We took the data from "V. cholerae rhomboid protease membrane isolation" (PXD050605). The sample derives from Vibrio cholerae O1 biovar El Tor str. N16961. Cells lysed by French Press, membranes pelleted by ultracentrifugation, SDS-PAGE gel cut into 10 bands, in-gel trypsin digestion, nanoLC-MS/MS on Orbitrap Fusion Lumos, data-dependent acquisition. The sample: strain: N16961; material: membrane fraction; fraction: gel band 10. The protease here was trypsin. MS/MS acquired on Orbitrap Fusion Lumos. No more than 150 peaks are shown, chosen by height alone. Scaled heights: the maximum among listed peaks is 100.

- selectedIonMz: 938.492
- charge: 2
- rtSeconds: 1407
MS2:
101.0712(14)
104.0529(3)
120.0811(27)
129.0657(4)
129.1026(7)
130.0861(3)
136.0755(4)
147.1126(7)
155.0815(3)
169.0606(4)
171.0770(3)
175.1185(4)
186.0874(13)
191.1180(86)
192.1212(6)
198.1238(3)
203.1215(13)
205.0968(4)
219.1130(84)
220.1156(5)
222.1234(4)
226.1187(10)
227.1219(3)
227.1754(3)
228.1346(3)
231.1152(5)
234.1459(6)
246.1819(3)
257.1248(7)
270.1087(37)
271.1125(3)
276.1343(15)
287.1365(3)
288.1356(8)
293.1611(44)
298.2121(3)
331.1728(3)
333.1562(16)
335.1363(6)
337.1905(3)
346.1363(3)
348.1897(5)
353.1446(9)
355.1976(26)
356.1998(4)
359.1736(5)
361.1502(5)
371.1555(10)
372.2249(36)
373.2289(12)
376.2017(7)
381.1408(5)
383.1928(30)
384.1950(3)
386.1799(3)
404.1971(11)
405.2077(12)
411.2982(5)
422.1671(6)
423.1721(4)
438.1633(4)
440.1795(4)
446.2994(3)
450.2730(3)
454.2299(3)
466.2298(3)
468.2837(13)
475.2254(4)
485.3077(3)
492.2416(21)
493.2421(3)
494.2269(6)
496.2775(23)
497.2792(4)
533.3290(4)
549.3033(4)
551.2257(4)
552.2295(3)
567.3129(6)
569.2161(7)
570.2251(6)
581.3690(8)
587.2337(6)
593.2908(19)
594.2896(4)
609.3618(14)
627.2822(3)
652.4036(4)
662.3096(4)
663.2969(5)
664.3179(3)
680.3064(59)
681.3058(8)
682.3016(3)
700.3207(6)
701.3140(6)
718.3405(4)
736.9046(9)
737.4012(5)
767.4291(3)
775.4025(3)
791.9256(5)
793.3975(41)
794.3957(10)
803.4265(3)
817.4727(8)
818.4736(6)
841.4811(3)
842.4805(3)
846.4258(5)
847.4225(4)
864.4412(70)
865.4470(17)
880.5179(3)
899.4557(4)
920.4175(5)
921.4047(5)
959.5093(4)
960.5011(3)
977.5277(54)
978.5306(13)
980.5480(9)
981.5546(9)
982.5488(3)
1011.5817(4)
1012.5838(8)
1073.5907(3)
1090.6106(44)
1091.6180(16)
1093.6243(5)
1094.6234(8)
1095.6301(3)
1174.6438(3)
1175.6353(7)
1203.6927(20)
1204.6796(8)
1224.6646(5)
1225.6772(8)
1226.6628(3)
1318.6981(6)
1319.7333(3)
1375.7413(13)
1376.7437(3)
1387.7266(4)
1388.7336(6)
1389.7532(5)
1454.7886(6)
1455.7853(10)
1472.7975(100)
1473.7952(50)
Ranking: {"AFGQPGDILLAISTSGNSK": "99%"}
Elemental formula: C82H134N22O28
Calculated monoisotopic mass: 1874.9738 Da
Share of listed intensity explained: 64%
Backbone bonds with an ion: 15 of 18
Species: Vibrio cholerae
Neutral mass: 1874.969 Da
Residues whose order the peaks leave open: A1-F2, G6-D7, I12-S13
Fragment assignments:
ion	m/z
Q immonium	101.0712
F immonium	120.0811
y1-18	129.1026
y1-17	130.0861
y1	147.1126
internal PG	155.0815
internal GQ	186.0874
a2	191.1180
a2 isotope	192.1212
internal QP-28	198.1238
internal FG	205.0968
b2	219.1130
b2 isotope	220.1156
internal QP	226.1187
internal QP isotope	227.1219
internal IL	227.1754
y2	234.1459
internal PGD	270.1087
internal PGD isotope	271.1125
b3	276.1343
internal LLA	298.2121
internal FGQ	333.1562
internal SGNS	346.1363
y3	348.1897
internal PGDI	383.1928
internal PGDI isotope	384.1950
b4-18	386.1799
b4	404.1971
y4	405.2077
internal ILLA	411.2982
y5	492.2416
y5 isotope	493.2421
internal PGDIL	496.2775
internal PGDIL isotope	497.2792
y6	593.2908
y6 isotope	594.2896
internal PGDILL	609.3618
y7-18	662.3096
y7-17	663.2969
y15^2	736.9046
y15^2 isotope	737.4012
y8-18	775.4025
y16-18^2	791.9256
y8	793.3975
y8 isotope	794.3957
y9-18	846.4258
y9-18 isotope	847.4225
y9	864.4412
y9 isotope	865.4470
b9	899.4557
y10-18	959.5093
y10-17	960.5011
y10	977.5277
y10 isotope	978.5306
y11-17	1073.5907
y11	1090.6106
y11 isotope	1091.6180
y12	1203.6927
y14	1375.7413
y14 isotope	1376.7437
y15-18	1454.7886
y15-17	1455.7853
y15	1472.7975
y15 isotope	1473.7952
Probably mixed in: MVGAQYMLYGNLSSIVK/2 at m/z 937.48, with b2 231.1152, y2 246.1819, b3 288.1356, b4 359.1736, y4 446.2994, y5 533.3290, y8 817.4727, y9 980.5480, y10 1093.6243, y11 1224.6646, y12 1387.7266